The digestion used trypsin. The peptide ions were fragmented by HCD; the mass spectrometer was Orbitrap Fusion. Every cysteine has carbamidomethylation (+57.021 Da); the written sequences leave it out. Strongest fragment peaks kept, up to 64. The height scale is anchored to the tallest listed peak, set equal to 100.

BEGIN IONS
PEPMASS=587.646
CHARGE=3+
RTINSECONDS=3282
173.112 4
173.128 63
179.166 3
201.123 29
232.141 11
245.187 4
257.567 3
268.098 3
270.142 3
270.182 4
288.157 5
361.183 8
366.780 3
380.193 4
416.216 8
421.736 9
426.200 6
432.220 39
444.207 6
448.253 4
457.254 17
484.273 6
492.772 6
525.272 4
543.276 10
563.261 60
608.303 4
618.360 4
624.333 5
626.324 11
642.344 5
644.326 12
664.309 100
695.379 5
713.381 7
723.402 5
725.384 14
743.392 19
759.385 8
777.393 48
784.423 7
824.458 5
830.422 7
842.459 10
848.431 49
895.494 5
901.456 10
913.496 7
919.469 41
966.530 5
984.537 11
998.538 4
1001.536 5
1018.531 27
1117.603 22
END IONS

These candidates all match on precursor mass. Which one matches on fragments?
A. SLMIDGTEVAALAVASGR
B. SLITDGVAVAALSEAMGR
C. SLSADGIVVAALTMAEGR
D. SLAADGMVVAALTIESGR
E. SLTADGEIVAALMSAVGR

C fits best.

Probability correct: 99%
Interpreted peaks: 664.31 is y6, 173.13 is a2, 563.26 is y5, 848.43 is y8, 777.39 is y7, 919.47 is y9, 432.22 is y4, 201.12 is b2, 1018.53 is y10, 1117.60 is y11, 743.39 is b8, 725.38 is b8-H2O, 644.33 is b7, 232.14 is y2, 984.54 is b11, 842.46 is b9, 901.46 is y9-H2O, 361.18 is y3, 759.39 is y7-H2O, 830.42 is y8-H2O, 913.50 is b10, 895.49 is b10-H2O, 824.46 is b9-H2O, 966.53 is b11-H2O, 288.16 is b3, 380.19 is y7-H2O++, 270.18 is int GIV, 270.14 is b3-H2O